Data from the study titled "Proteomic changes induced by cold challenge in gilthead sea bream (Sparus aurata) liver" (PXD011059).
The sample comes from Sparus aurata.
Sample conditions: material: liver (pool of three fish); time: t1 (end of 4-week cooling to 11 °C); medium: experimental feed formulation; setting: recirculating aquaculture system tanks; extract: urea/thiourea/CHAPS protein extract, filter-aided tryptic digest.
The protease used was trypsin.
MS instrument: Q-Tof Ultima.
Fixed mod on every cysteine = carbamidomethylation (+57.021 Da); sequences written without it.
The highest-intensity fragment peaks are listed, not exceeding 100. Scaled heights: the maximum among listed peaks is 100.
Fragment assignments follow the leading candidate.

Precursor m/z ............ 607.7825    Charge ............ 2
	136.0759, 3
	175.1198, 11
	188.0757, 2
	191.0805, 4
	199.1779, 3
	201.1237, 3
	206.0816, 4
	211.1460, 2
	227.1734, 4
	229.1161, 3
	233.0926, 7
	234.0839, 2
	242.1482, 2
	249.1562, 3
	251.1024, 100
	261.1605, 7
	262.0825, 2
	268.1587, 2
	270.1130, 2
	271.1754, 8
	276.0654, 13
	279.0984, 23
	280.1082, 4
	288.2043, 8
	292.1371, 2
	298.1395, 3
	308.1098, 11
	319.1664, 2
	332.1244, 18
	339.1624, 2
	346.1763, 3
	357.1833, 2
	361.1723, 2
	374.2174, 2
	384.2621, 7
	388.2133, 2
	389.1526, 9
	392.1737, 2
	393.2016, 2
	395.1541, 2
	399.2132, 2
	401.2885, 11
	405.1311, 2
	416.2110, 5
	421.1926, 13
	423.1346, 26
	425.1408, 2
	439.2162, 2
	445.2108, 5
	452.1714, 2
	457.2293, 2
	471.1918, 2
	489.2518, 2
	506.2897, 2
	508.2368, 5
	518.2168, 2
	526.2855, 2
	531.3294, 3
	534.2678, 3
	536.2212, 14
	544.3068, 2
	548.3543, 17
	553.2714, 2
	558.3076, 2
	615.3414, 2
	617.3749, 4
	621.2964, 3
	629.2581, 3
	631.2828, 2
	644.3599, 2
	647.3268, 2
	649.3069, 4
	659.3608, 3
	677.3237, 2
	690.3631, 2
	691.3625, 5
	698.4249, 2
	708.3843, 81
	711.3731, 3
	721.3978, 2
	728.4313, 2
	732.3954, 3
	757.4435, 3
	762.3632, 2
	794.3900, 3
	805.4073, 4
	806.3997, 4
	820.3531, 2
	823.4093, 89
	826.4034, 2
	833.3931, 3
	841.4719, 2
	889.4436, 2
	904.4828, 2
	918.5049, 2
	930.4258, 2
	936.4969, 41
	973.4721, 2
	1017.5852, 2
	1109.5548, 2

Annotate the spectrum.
{"251.1024": "a(2)", "823.4093": "y(6)", "708.3843": "y(5)", "936.4969": "y(7)", "423.1346": "int(DCF)", "279.0984": "b(2)", "548.3543": "y(4)", "536.2212": "int(IDCF)", "276.0654": "int(DC)", "421.1926": "int(CFL)", "175.1198": "y(1)", "401.2885": "y(3)", "389.1526": "int(IDC)", "288.2043": "y(2)", "271.1754": "y(2)-NH3", "384.2621": "y(3)-NH3", "261.1605": "int(FL)", "691.3625": "y(5)-NH3", "805.4073": "y(6)-H2O", "806.3997": "y(6)-NH3", "227.1734": "int(LI)", "531.3294": "y(4)-NH3", "136.0759": "Y immonium", "918.5049": "y(7)-H2O"}

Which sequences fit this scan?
{"DYIDCFLIR": "high, 99%"}

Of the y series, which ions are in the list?
y1, y2, y3, y4, y5, y6 and y7.

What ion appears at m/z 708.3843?
Ion: y(5). m/z: 708.3843. Corresponds to the last 5 residues (CFLIR), charge 1+.

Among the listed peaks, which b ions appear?
b2.